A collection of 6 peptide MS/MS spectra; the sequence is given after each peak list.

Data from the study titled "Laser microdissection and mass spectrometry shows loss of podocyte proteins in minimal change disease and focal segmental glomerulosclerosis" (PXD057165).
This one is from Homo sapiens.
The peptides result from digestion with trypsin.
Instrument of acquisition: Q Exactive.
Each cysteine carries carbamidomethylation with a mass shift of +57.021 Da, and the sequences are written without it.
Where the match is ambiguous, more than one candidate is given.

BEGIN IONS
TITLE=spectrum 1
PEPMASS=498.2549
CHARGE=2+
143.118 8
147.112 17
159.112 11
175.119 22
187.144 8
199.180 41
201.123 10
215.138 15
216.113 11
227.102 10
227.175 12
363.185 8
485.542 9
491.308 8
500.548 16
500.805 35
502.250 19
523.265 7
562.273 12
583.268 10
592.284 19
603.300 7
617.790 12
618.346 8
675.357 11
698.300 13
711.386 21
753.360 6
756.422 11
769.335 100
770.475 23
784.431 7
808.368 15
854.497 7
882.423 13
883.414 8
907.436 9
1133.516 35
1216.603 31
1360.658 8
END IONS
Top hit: LLADGYSEK (confident, 99%)
Labelled peaks:
y(7) 769.34
a(2) 199.18
y(1) 147.11
y(8) 882.42
y(6) 698.30
b(2) 227.18
y(5) 583.27
y(3) 363.19

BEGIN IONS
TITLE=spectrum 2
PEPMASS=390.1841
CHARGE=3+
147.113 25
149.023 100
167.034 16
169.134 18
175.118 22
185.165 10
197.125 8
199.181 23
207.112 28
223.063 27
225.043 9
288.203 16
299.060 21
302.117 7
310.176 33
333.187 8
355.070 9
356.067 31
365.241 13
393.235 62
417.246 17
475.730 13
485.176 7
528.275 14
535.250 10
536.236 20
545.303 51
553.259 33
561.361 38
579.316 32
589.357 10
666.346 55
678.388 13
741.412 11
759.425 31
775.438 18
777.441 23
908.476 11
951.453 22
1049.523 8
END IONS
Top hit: YDHSYLGSAR (probable, 90%)
Labelled peaks:
y(6) 666.35
y(1) 175.12
y(3) 333.19
b(4)-H2O 485.18

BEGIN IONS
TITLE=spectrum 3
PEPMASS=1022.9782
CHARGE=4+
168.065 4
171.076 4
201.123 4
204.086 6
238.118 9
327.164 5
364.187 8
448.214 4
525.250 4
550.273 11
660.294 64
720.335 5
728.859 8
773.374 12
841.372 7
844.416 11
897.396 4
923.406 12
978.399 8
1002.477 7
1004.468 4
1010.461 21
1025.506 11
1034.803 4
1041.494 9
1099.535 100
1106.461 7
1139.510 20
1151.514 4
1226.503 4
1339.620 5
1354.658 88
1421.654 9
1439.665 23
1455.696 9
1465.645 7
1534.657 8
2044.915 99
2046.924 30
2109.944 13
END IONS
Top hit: SSPCHSQLLEAQTPEASQASPCPAVTPSAPSAALPDEGSR (probable, 90%)
Labelled peaks:
y(11) 1099.54
y(14) 1354.66
y(6) 660.29
b(13) 1439.67
b(9) 1010.46
b(10) 1139.51
b(20) 2109.94
y(7) 773.37
y(8) 844.42
y(11) 2+ 550.27
b(13)-H2O 1421.65
y(15) 1455.70
y(10) 1002.48
b(13) 2+ 720.34
internal QTP 327.16
internal VT 201.12
y(4) 448.21
internal PCPAV 525.25
b(8) 897.40

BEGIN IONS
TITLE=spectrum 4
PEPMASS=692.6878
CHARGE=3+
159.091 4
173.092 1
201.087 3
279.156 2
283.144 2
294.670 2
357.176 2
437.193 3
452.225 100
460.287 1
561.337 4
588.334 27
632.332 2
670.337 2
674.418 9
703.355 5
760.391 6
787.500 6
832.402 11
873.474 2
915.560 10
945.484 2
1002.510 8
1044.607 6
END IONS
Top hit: AELDQLLSGFGLEDPGSSLK (probable, 90%)
Labelled peaks:
y(6) 588.33
y(8) 832.40
y(10) 1002.51
y(15) 2+ 760.39
y(7) 703.36
b(2) 201.09
internal LDQ 357.18
b(6) 670.34
y(9) 945.48
y(6) 2+ 294.67
a(2) 173.09

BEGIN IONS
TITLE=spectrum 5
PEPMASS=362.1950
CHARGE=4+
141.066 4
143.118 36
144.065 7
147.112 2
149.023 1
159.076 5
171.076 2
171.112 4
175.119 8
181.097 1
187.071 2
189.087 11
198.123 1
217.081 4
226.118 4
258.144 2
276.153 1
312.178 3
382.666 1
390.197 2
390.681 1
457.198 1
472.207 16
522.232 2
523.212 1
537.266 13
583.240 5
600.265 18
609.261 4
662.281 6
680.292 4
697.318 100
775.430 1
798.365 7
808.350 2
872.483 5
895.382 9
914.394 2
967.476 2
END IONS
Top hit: QSTEKPEETLKR (probable, 90%)
Labelled peaks:
y(1) 175.12
y(7) 872.48
y(6) 775.43

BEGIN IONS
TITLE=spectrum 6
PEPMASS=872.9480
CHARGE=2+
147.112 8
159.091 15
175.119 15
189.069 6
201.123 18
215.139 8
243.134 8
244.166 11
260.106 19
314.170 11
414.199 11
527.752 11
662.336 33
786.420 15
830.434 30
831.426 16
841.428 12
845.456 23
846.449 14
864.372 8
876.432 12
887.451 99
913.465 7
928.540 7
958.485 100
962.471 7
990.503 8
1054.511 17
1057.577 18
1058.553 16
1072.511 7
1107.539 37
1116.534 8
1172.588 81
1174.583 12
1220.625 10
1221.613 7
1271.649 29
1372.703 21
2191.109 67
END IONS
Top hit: GMALTVDVAGPAPWGFR (confident, 99%)
Labelled peaks:
y(9) 958.49
y(8) 887.45
y(11) 1172.59
y(5) 662.34
y(7) 830.43
y(12) 1271.65
y(13) 1372.70
b(3) 260.11
internal TV 201.12
y(1) 175.12
immonium W 159.09
internal VDV 314.17
internal LT 215.14
b(2) 189.07